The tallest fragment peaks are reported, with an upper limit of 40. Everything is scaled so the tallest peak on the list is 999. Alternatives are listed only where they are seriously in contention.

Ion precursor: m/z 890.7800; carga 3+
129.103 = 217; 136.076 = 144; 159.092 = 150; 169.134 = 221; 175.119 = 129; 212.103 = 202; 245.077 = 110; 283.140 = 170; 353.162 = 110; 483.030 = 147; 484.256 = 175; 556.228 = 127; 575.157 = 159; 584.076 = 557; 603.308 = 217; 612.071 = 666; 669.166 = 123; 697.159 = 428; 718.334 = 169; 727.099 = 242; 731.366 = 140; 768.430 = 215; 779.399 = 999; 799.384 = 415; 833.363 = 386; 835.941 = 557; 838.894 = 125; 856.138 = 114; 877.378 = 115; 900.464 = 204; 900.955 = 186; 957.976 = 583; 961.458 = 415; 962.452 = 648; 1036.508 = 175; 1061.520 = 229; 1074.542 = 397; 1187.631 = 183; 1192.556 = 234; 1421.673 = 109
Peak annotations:
175.119: y1 +R
603.308: y5
718.334: y6 +D
833.363: y7 +D
961.458: y8 +K
1074.542: y9 +I
1187.631: y10 +I
779.399: y13^2 +PSW
835.941: y14^2 +L
900.464: y15^2 +E
957.976: y16^2 +D
1192.556: b10-18
1061.520: b18-17^2
245.077: ED internal
484.256: LPSW internal
159.092: imm. W
Proposed peptide: PRLMEEDELPSWIIKDDAEVER
Confidence: probable
Modified residues: none; Formula: C116H184N30O40S; Residues the ladder does not order: P1-E6, P10-W12, A18-E21

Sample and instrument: The sample material stems from Homo sapiens. Proteolysis: trypsin. Fragmentation technique: HCD.